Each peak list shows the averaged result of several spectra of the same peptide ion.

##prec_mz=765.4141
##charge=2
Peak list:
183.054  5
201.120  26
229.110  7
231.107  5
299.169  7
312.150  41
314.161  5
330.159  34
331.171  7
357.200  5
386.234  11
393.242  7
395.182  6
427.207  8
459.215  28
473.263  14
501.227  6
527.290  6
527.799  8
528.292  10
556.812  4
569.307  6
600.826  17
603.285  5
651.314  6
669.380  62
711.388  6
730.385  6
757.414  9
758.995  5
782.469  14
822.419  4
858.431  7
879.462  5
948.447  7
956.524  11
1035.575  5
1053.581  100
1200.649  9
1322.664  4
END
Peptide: DLTFPSSIPVSPAAK (confidence 0.99)
Matched intensity: 71%
Peak labels: 386.23: y4, 473.26: y5, 669.38: y7, 782.47: y8, 956.52: y10, 1053.58: y11, 527.29: y11++, 1200.65: y12, 600.83: y12++, 229.11: b2, 330.16: b3, 1035.58: y11-H2O, 312.15: b3-H2O, 459.22: b4-H2O, 201.12: a2

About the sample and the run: Source species: Zea mays. Fragmented by CID.